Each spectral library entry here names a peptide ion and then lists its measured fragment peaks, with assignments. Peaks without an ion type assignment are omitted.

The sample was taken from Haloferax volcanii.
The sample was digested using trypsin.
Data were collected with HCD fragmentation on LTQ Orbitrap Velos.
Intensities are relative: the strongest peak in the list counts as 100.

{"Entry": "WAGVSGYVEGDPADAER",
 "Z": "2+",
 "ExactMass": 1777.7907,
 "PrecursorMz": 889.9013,
 "peaks": [[136.0756,8,"imm Y"],[159.0916,22,"imm W"],[175.1188,11,"y1"],[230.1291,12,"a2"],[244.1296,3,"int(GVS)"],[258.1239,17,"b2"],[284.1244,4,"int(DPA)"],[308.1244,6,"int(SGY)"],[315.1450,24,"b3"],[375.1989,24,"y3"],[407.1926,2,"int(VSGY)"],[484.2038,2,"int(PADAE)"],[490.2275,3,"y4"],[640.3044,2,"y6-H2O"],[641.2913,6,"y6-NH3"],[658.3155,100,"y6"],[830.3633,13,"y8"],[941.3905,3,"y9-H2O"],[959.4070,14,"y9"],[1058.4758,12,"y10"],[1221.5441,3,"y11"],[1278.5509,9,"y12"],[1365.5894,19,"y13"],[1464.6506,2,"y14"],[1521.6919,5,"y15"],[1592.7153,3,"y16"]]}
Posterior probability: 0.99